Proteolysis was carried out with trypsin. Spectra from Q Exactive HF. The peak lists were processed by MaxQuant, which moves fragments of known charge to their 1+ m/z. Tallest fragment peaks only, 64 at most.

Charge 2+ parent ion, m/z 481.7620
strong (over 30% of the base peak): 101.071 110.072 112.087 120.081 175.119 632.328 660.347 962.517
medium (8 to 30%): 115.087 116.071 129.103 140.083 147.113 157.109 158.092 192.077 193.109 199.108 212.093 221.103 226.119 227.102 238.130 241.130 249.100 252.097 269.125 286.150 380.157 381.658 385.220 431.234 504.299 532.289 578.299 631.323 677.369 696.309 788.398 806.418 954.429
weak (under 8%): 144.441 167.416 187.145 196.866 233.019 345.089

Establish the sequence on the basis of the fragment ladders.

The neutral mass of the precursor (m/z 481.7620, 2+) is 961.509 Da.

For the y series, read from the C-terminus and start from water plus a proton (19.018):
y1 175.119: +156.101 = R
y3 431.234: +256.115 = tentatively Q + Q
y4 578.299: +147.065 = F
y5 677.369: +99.070 = V
y6 806.418: +129.049 = E
Beyond the last y ion, up to the whole peptide (MH+): 156.10 = R

Reading from the N-terminal end, the b series starts at a proton (1.007):
b2 286.150: +285.143 = a gap that could be E + R, or V + W
b3 385.220: +99.070 = V
b4 532.289: +147.069 = F
b5 660.347: +128.058 = Q
b6 788.398: +128.051 = Q
Spacing between the final b ion and MH+ minus water: 156.11 = R

Answer: the peptide is REVFQQR, with calculated mass 961.509 Da.

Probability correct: 0.99
Explained peaks: 101.071 immonium Q; 112.087 immonium R-NH3; 120.081 immonium F; 157.109 y(1)-H2O; 158.092 y(1)-NH3; 175.119 y(1); 269.125 b(2)-NH3; 286.150 b(2); 385.220 b(3); 431.234 y(3); 532.289 b(4); 578.299 y(4); 660.347 b(5); 677.369 y(5); 788.398 b(6); 806.418 y(6); 962.517 prec